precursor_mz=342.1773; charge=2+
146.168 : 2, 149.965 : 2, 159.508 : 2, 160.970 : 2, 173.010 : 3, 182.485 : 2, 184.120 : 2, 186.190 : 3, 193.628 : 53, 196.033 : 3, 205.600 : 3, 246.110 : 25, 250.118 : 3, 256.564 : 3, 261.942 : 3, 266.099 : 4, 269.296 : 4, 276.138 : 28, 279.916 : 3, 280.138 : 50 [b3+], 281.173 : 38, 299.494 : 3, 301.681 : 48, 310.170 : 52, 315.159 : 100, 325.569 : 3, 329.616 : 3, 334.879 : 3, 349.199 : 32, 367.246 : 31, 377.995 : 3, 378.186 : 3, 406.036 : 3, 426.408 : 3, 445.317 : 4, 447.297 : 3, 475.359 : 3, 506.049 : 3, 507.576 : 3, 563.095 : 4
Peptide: AHAEGAK - uncertain, 40%; alternatively none of these - uncertain, 60%

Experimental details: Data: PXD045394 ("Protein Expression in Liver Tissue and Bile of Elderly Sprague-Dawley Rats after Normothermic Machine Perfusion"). Material from Rattus norvegicus was analysed. Sample conditions: strain: Sprague-Dawley; material: liver tissue. The peptides result from digestion with trypsin. The experiment used impact II as its mass spectrometer.